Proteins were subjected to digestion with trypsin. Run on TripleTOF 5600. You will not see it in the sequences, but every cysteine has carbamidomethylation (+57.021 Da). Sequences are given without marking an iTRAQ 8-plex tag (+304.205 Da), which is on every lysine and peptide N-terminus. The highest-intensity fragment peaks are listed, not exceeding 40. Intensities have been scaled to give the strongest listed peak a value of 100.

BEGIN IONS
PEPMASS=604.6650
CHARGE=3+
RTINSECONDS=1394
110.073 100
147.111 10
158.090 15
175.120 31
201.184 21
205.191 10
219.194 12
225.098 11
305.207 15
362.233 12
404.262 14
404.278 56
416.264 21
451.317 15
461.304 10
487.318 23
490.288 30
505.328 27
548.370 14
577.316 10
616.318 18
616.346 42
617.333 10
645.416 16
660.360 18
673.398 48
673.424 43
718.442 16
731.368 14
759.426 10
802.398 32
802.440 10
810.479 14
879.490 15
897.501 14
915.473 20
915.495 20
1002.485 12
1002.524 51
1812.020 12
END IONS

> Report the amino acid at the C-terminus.
R, that is, arginine.

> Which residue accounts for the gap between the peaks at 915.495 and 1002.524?
Spacing 87.029 -> serine (S), residue mass 87.032.

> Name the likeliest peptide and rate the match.
* VTPAHSLADAELGAR - 0.99

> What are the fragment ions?
imm. H at 110.07 | y1-NH3 at 158.09 | y1 at 175.12 | internal-HS at 225.10 | b1 at 404.28 | y4 at 416.26 | b2-H2O at 487.32 | b2 at 505.33 | y6 at 616.35 | b4 at 673.42 | y7 at 731.37 | y8 at 802.40 | b5 at 810.48 | b6-H2O at 879.49 | b6 at 897.50 | y9 at 915.50 | y10 at 1002.52

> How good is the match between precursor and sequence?
The expected m/z is 604.6687, making the error -6.2 ppm.

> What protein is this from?
Valine--tRNA ligase, mitochondrial (VARS2, A0ABI7YC56), residues 393 to 407.

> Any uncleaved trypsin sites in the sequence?
No site was missed.